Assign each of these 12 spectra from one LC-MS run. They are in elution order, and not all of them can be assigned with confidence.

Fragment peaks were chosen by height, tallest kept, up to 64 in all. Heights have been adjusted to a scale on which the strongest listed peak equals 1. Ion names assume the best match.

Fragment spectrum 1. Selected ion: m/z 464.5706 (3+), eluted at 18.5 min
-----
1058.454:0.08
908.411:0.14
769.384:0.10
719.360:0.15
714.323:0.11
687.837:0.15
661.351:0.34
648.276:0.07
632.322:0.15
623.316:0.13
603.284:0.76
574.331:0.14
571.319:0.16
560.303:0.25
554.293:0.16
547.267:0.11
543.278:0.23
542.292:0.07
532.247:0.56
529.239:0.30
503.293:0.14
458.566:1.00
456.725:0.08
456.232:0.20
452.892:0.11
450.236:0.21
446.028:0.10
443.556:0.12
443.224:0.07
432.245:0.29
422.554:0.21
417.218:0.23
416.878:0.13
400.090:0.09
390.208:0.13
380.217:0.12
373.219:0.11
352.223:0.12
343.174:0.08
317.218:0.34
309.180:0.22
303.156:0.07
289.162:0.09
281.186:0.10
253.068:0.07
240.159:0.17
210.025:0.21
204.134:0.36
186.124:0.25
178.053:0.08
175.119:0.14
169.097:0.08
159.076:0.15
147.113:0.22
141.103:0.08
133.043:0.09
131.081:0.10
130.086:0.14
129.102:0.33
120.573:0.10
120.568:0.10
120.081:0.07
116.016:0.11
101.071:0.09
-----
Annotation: a1 = 101.071; y1-H2O = 129.102; y1-NH3 = 130.086; C(cam) immonium = 133.043; y1 = 147.113; y2-H2O = 186.124; y2 = 204.134; y3 = 317.218; y4 = 432.245; prec-H2O^3 = 458.566; b9-H2O^2 = 529.239; y5-H2O = 542.292; y5-NH3 = 543.278; y9^2 = 547.267; b5-NH3 = 554.293; y5 = 560.303; b5 = 571.319; y11-H2O^2 = 623.316; y11^2 = 632.322; y6 = 661.351; b6-NH3 = 714.323; y8 = 908.411; b9-NH3 = 1058.454
Leading candidate: QGLK[+57.0215]SC[+57.0215]TQDLGK
Posterior probability: 0.90
Competing matches: nothing close
Molecular formula: C56H98N18O21S
Monoisotopic mass: 1390.6875 Da
Precursor mass error: +1.8 ppm
Explained intensity: 47%
Cleavages seen: 10 of 11
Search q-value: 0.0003
Source protein: Chromosome condensation protein dpy-27 (dpy-27, P48996)
Taxon: Caenorhabditis elegans
Residues the ladder does not order: G2-L3

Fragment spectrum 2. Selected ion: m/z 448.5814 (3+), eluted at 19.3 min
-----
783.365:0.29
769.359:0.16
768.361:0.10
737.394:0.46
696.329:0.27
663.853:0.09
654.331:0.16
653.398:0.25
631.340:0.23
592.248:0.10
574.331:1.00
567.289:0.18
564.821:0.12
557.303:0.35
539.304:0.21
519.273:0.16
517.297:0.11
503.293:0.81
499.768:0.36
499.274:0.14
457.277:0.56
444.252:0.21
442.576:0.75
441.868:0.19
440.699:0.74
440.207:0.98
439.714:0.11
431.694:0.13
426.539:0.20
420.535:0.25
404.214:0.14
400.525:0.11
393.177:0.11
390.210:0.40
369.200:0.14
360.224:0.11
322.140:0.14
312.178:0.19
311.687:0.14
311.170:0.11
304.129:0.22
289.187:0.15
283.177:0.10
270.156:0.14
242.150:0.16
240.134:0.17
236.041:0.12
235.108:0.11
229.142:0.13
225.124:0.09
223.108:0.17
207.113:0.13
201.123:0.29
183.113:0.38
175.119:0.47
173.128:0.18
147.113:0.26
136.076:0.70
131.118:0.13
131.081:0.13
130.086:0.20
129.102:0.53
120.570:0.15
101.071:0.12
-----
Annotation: a1 = 101.071; y1-H2O = 129.102; y1-NH3 = 130.086; y1 = 147.113; y2-NH3 = 201.123; y3 = 289.187; b3-H2O = 311.170; y4 = 404.214; prec-H2O^3 = 442.576; y8^2 = 444.252; y9-H2O^2 = 499.274; y9-NH3^2 = 499.768; y5 = 517.297; b9-H2O^2 = 519.273; y10^2 = 564.821; y6 = 631.340
Leading candidate: QSIQAK[+57.0215]NLDAAK
Posterior probability: 0.65
Competing matches: nothing close

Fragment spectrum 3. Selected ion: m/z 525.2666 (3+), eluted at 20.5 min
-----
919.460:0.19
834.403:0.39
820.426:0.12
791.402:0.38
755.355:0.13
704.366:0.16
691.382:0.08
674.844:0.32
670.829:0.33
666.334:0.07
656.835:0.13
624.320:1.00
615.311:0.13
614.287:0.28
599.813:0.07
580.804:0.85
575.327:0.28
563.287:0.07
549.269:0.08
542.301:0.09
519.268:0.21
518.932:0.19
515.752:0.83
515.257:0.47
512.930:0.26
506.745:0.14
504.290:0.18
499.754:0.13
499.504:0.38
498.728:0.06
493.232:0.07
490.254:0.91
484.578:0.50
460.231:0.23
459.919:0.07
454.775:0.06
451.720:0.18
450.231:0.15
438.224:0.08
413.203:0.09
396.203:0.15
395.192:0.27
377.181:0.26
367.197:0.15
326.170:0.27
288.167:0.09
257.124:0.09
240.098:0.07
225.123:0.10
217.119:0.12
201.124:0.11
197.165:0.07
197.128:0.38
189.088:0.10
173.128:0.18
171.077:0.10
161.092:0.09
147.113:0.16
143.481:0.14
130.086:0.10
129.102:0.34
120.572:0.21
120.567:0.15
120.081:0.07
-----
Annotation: no assignments
Leading candidate: unidentified

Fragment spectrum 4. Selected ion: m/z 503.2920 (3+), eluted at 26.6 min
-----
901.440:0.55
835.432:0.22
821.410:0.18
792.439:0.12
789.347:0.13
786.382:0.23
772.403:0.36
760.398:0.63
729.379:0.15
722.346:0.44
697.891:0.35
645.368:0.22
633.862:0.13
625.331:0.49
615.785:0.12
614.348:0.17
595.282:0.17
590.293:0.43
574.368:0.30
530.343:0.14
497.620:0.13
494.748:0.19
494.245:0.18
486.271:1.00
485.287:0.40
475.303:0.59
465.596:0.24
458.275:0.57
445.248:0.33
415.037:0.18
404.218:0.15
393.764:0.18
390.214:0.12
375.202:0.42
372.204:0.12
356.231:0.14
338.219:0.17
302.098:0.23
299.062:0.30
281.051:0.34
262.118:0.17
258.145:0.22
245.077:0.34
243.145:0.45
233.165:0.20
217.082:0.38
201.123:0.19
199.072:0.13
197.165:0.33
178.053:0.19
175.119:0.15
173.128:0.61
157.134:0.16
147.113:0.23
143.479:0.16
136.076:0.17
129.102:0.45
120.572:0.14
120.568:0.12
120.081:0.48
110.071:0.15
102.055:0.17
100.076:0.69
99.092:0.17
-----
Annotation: H immonium = 110.071; y1-H2O = 129.102; y1 = 147.113; y6^2 = 393.764; y12^3 = 465.596; prec-NH3^3 = 497.620; y4 = 574.368; y10^2 = 633.862; y12^2 = 697.891; b7 = 722.346; b8 = 835.432
Leading candidate: IGAHIDDIVNKK[+57.0215]K
Posterior probability: 0.20
Competing matches: IGAHIDDIVNK[+57.0215]KK (prob. 0.20)

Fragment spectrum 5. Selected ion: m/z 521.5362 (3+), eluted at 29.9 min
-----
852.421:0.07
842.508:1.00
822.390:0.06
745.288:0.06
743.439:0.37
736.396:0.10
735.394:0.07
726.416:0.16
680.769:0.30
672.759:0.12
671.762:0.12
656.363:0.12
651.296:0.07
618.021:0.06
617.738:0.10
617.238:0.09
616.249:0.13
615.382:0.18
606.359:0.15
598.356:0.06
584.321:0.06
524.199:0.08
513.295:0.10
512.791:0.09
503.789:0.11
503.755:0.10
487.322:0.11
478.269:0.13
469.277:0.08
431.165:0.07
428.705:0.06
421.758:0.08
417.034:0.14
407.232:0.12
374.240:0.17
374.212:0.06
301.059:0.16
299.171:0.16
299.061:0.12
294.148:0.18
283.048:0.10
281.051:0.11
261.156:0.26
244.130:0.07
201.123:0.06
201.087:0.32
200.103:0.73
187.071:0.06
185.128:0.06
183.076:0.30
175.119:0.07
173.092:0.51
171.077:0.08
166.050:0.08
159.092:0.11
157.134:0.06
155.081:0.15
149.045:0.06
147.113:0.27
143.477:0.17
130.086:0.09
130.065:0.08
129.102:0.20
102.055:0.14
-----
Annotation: E immonium = 102.055; y1-H2O = 129.102; y1-NH3 = 130.086; y1 = 147.113; W immonium = 159.092; a2 = 173.092; b2-H2O = 183.076; b2 = 201.087; y2 = 294.148; y3 = 407.232; y7^2 = 431.165; y4 = 478.269; y9^2 = 524.199; y10^2 = 617.238; y10^2+i = 617.738; y11-H2O^2 = 672.759
Leading candidate: AEEWGEDDEAIM[+15.9949]K with an aluminium ion in place of three protons (+23.958 Da) (unlocalised)
Posterior probability: 0.90
Competing matches: nothing close
Source protein: Condensin complex subunit dpy-26 (dpy-26, G5EGE9)
Taxon: Caenorhabditis elegans

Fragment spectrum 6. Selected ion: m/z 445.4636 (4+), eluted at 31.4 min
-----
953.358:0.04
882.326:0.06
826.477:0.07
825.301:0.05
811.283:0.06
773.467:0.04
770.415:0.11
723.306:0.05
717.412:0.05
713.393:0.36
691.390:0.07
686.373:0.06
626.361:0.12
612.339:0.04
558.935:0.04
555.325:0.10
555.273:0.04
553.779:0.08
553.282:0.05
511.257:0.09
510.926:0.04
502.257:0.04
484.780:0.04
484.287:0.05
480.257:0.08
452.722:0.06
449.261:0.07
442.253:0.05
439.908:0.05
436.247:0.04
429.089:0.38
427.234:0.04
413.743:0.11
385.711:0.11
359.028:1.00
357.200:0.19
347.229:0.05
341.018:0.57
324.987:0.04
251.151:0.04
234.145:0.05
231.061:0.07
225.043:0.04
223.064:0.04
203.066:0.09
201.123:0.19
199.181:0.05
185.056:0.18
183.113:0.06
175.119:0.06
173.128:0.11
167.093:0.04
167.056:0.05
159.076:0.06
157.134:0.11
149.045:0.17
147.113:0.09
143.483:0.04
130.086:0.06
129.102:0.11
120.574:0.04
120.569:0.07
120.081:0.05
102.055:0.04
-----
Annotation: E immonium = 102.055; y1-H2O = 129.102; y1-NH3 = 130.086; y1 = 147.113; a2 = 203.066; b2 = 231.061; y2 = 234.145; y3 = 347.229; y7^2 = 357.200; y8^2 = 413.743; y9^2 = 449.261; y4 = 484.287; y10^2 = 484.780; y15^3 = 555.273; y5 = 555.325; y6 = 626.361; y7 = 713.393; b6 = 811.283; y8 = 826.477; b7 = 882.326; b8 = 953.358
Leading candidate: DDQH[+57.0215]EEAALSAAHLSK
Posterior probability: 0.35
Competing matches: DDQHE[+57.0215]EAALSAAHLSK (prob. 0.15); DDQHEE[+57.0215]AALSAAHLSK (prob. 0.15)

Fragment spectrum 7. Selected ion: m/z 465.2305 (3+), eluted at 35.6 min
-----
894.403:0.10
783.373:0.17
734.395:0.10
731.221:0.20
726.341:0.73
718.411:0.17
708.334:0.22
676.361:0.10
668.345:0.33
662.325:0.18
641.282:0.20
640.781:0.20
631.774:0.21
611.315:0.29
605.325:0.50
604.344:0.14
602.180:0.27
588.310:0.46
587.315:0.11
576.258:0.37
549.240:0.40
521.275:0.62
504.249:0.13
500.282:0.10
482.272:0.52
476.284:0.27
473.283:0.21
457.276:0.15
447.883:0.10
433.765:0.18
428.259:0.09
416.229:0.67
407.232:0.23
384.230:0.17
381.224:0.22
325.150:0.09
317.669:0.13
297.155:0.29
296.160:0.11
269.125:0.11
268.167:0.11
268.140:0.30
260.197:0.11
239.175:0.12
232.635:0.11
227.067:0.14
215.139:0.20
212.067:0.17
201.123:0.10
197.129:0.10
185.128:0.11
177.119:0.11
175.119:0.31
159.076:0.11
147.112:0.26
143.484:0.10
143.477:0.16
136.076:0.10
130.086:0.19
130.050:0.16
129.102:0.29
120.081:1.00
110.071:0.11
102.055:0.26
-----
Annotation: a1 = 102.055; F immonium = 120.081; y1-H2O = 129.102; y1-NH3 = 130.086; y1 = 147.112; int. IT-H2O = 197.129; int. IT = 215.139; int. E[-18.0106]D = 227.067; y2 = 260.197; b2-H2O = 268.140; b2-NH3 = 269.125; b5-H2O^2 = 297.155; b3-H2O = 381.224; y3 = 407.232; y4-CH4SO = 457.276; b4-H2O = 482.272; b4 = 500.282; y4-NH3 = 504.249; y4 = 521.275; y5-CH4SO = 604.344; b5 = 611.315; y5 = 668.345; b6-H2O = 708.334; b6 = 726.341; y6 = 783.373; y7 = 894.403
Leading candidate: ERITE[-18.0106]DFNM[+15.9949]LK
Posterior probability: 0.75
Competing matches: ERITED[-18.0106]FNM[+15.9949]LK (prob. 0.10); ERIT[-18.0106]EDFNM[+15.9949]LK (prob. 0.05)
Source protein: Mitotic chromosome and X-chromosome-associated protein mix-1 (mix-1, Q09591)
Taxon: Caenorhabditis elegans

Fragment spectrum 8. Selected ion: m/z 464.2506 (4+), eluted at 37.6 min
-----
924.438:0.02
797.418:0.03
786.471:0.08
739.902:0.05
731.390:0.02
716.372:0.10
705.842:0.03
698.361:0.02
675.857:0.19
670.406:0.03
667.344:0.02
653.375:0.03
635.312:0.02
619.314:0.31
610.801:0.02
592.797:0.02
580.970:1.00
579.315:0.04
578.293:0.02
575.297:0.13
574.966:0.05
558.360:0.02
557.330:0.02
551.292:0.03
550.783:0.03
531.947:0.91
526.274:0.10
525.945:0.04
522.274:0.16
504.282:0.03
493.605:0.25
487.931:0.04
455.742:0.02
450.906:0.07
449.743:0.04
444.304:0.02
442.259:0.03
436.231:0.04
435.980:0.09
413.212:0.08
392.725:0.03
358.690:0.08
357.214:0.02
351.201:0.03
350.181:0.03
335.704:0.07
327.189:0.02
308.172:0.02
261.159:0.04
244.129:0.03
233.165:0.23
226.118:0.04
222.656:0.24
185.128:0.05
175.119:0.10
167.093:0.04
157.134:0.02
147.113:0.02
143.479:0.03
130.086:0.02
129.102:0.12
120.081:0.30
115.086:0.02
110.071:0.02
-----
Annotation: H immonium = 110.071; F immonium = 120.081; y1 = 175.119; y3^2 = 222.656; a2 = 233.165; b4-NH3^2 = 244.129; b2 = 261.159; int. IH[+57.0215] = 308.172; y5-NH3^2 = 327.189; y5^2 = 335.704; int. DKI = 357.214; y6^2 = 392.725; y9^3 = 413.212; y13^4 = 435.980; y13^4+i = 436.231; y7^2 = 442.259; y3 = 444.304; y10^3 = 450.906; y11^3 = 493.605; b4 = 504.282; y8^2 = 522.274; y12^3 = 531.947; int. DKIH[+57.0215] = 551.292; y13^3 = 580.970; b9^2 = 592.797; y9-NH3^2 = 610.801; y9^2 = 619.314; y5-NH3 = 653.375; y10-NH3^2 = 667.344; y5 = 670.406; y10^2 = 675.857; b11^2 = 705.842; y11-NH3^2 = 731.390; y11^2 = 739.902; y12^2 = 797.418
Leading candidate: LFDKIH[+57.0215]C[+57.0215]VNPEIRR
Posterior probability: 0.90
Competing matches: nothing close
Molecular formula: C81H132N26O22S
Monoisotopic mass: 1852.9730 Da
Precursor mass error: +0.1 ppm
Explained intensity: 78%
Cleavages seen: 11 of 13
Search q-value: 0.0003
Source protein: Chromosome condensation protein dpy-27 (dpy-27, P48996)
Taxon: Caenorhabditis elegans
Residues the ladder does not order: P10-E11, I12-R13

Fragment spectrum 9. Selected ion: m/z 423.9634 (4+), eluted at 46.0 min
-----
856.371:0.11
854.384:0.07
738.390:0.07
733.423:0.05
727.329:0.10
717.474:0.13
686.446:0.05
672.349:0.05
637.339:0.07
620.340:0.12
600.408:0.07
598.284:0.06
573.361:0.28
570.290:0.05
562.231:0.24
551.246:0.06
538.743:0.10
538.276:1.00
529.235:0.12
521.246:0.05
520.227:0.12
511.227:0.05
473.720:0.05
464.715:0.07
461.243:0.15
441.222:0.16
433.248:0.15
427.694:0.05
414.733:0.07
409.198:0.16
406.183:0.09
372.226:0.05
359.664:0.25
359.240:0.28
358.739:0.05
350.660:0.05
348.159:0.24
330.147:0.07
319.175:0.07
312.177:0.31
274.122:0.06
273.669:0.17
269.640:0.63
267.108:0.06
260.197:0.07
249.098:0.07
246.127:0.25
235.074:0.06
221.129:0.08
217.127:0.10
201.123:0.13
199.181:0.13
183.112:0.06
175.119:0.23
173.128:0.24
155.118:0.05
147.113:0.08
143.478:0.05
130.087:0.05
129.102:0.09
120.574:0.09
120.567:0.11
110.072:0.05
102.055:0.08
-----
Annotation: E immonium = 102.055; H immonium = 110.072; a2 = 173.128; y1 = 175.119; b2-H2O = 183.112; b2 = 201.123; int. SM[+15.9949] = 235.074; int. EH-H2O = 249.098; int. EH = 267.108; y4^2 = 269.640; y2 = 312.177; y5^2 = 319.175; b3-H2O = 330.147; b3 = 348.159; a4 = 433.248; y3 = 441.222; b4 = 461.243; y4-NH3 = 521.246; y4 = 538.276; y9-H2O^2 = 551.246; y5 = 637.339; b6 = 727.329; y6 = 738.390; b7 = 856.371
Leading candidate: LSM[+15.9949]IIEEVTVPEHR + an aluminium ion in place of three protons (+23.958 Da) (site open)
Posterior probability: 0.90
Competing matches: nothing close
Source protein: Condensin complex subunit capg-1 (capg-1, G5EFJ4)
Taxon: Caenorhabditis elegans

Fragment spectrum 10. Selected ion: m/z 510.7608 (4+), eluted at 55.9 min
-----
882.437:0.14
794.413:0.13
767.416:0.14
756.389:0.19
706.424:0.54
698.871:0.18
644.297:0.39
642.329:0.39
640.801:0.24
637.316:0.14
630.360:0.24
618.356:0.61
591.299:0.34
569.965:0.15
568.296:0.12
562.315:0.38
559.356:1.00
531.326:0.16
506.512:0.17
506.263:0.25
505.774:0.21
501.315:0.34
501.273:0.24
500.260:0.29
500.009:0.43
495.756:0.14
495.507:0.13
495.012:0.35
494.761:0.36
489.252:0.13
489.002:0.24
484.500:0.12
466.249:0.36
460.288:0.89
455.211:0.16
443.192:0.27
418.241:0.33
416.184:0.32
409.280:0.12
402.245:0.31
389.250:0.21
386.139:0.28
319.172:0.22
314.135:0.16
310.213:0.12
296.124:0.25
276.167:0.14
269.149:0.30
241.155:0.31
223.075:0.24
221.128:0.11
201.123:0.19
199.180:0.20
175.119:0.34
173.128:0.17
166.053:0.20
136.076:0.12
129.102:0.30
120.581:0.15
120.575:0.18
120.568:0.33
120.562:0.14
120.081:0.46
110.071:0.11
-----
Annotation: H immonium = 110.071; y1 = 175.119; a2 = 241.155; b2 = 269.149; y3 = 402.245; b3 = 416.184; y11^3 = 466.249; prec-CH4SO^4 = 494.761; prec-CH4SO^4+i = 495.012; y4 = 501.315; y8^2 = 505.774; prec-H2O^4 = 506.263; prec-H2O^4+i = 506.512; y9^2 = 562.315; y14^3 = 591.299; y5 = 630.360; b10^2 = 637.316; y10^2 = 642.329; b5 = 644.297; y11^2 = 698.871; y12^2 = 756.389; y6 = 767.416; y7 = 882.437
Leading candidate: [+26.0157]-IEM[+15.9949]LDLC[+57.0215]LKDHEVNIR
Posterior probability: 0.80
Competing matches: nothing close

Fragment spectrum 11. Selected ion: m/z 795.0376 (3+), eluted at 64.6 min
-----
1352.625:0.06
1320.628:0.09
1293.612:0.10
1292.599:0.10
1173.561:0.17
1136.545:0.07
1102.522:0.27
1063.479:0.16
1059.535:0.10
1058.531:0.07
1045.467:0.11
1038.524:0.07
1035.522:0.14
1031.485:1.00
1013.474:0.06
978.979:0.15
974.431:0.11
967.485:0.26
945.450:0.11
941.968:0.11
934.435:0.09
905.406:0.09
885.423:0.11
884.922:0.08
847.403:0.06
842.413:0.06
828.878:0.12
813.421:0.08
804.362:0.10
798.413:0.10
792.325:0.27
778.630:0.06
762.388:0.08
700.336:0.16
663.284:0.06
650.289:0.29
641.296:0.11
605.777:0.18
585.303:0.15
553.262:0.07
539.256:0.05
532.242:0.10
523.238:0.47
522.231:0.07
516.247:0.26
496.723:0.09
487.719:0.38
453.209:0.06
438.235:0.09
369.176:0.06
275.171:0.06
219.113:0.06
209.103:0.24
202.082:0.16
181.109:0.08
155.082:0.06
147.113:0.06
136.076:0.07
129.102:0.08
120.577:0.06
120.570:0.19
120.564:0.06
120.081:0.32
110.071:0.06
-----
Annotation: F immonium = 120.081; y1-H2O = 129.102; y1 = 147.113; y9^2 = 516.247; y5 = 553.262; b6 = 663.284; y6 = 700.336; b7 = 792.325; y7 = 847.403; b8 = 905.406; y8 = 934.435; y9-CH4SO = 967.485; b9-H2O = 974.431; y9-H2O = 1013.474; y9 = 1031.485; y10-CH4SO = 1038.524; b10-H2O = 1045.467; b10 = 1063.479; y10 = 1102.522; y11 = 1173.561; y12 = 1320.628; b13 = 1352.625
Leading candidate: M[+31.9898]MPLSAEISAFAAPSFFSAM[+15.9949]TK
Posterior probability: 0.55
Competing matches: MM[+31.9898]PLSAEISAFAAPSFFSAM[+15.9949]TK (prob. 0.30)
Source protein: Condensin complex subunit 1 (dpy-28, Q9U2M1)
Taxon: Caenorhabditis elegans

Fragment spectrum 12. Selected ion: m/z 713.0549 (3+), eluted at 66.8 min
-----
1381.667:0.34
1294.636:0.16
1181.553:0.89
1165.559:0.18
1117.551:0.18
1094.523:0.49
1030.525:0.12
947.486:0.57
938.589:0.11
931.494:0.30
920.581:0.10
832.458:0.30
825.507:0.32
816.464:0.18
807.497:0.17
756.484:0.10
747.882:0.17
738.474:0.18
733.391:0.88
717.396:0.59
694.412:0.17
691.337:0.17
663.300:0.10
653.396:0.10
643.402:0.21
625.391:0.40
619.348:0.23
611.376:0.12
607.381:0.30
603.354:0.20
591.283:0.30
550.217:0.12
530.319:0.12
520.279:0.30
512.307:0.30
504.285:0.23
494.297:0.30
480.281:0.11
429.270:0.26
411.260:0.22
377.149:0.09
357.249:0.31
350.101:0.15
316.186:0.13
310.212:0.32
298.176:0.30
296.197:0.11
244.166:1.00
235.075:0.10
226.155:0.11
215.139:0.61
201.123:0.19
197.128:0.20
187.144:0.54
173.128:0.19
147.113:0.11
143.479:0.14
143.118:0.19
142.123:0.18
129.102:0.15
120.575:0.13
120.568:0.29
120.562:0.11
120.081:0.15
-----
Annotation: y1-H2O = 129.102; y1 = 147.113; int. LS-CO = 173.128; a2 = 187.144; b2-H2O = 197.128; int. LS = 201.123; b2 = 215.139; y2-H2O = 226.155; int. SM[+15.9949] = 235.075; y2 = 244.166; int. TIT-H2O = 298.176; b3-H2O = 310.212; int. TIT = 316.186; int. SM[+15.9949]D = 350.101; y3 = 357.249; int. NVM[+31.9898] = 377.149; b4-H2O = 411.260; b4 = 429.270; b5-H2O = 512.307; y4 = 520.279; b5 = 530.319; y10^2 = 591.283; y5 = 619.348; b6-H2O = 625.391; b6 = 643.402; y12^2 = 691.337; y6 = 733.391; b7-H2O = 738.474; y13^2 = 747.882; b7 = 756.484; b8-H2O = 825.507; y7 = 832.458; b9-H2O = 938.589; y8 = 947.486; y9-CH4SO = 1030.525; y9 = 1094.523; y10-CH4SO = 1117.551; y10 = 1181.553; y11 = 1294.636; y12 = 1381.667
Leading candidate: LTITTILSLSM[+15.9949]DVNVM[+31.9898]LPK
Posterior probability: 0.90
Competing matches: nothing close
Molecular formula: C93H165N21O31S2
Monoisotopic mass: 2136.1422 Da
Precursor mass error: +0.3 ppm
Explained intensity: 72%
Cleavages seen: 16 of 18
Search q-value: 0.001
Source protein: Condensin complex subunit 1 (dpy-28, Q9U2M1)
Taxon: Caenorhabditis elegans
Residues the ladder does not order: L1-T2, I3-T4

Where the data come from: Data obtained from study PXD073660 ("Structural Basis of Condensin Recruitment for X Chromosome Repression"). The sample was sourced from Caenorhabditis elegans. The study asks how the C. elegans dosage compensation condensin IDC is recruited to the X chromosomes and identifies SDC-3 as an adaptor binding the DPY-27 elbow. Purified recombinant condensin IDC subcomplexes and SDC-3 fragments were cross-linked with BS3 and analysed by cross-linking mass spectrometry to support cryo-EM structural modelling. Recorded for this sample: treatment: BS3 cross-linking; dose: 0.5 mM BS3; extract: in-gel trypsin digest of cross-linked bands. Cleaved with trypsin. Spectra from Orbitrap Ascend.